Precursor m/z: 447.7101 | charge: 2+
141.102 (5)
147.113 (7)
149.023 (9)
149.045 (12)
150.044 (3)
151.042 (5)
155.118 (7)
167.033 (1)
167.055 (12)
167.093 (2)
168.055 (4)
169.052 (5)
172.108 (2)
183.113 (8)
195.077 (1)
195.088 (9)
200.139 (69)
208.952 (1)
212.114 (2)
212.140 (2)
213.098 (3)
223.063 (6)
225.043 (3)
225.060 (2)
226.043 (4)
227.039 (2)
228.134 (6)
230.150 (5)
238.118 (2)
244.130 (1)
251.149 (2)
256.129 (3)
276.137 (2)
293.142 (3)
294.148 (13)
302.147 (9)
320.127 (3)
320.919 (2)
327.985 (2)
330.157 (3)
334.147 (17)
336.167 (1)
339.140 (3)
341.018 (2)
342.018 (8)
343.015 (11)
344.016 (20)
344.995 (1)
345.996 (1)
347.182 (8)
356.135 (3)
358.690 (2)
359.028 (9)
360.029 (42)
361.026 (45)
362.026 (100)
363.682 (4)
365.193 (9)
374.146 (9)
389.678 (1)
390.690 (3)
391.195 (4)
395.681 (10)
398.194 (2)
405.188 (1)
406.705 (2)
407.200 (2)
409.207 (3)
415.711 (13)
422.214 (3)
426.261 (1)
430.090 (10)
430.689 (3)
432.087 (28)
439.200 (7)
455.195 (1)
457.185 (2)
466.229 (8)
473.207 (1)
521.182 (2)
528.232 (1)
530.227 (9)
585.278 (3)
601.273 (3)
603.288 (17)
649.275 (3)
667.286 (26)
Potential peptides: {"NIHGYM[Dioxidation]K": 0.90}
PTMs: dioxidation on M6; Formula: C38H59N11O12S; Matched intensity: 25%; Protein: DNA repair protein RAD50 (RAD50, Q92878); Location: 953-959; Organism: Homo sapiens; Precursor neutral mass: 893.406 Da; Order not shown by the fragments: none
Fragment ions:
147.113 y1
200.139 a2
228.134 b2
293.142 b5^2
334.147 y5^2
347.182 b3-H2O
365.193 b3
390.690 y6^2
405.188 b4-NH3
422.214 b4
439.200 parent-NH3^2
455.195 y3-H2O
473.207 y3
521.182 internal HGYM[Dioxidation]
530.227 y4
585.278 b5
667.286 y5

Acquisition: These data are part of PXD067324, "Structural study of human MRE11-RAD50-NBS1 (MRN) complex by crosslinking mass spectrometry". The specimen is from Homo sapiens. The sample: material: purified recombinant MRN complex with ATM and DNA; strain: Expi293F (expression host); treatment: BS3 crosslinking with 80 bp dsDNA, ATP and ATM; extract: in-gel trypsin digest. Digestion protease: trypsin. The data come from Orbitrap Exploris 480. Multiply charged fragments may be listed at their singly charged m/z, since the data were charge-deconvoluted.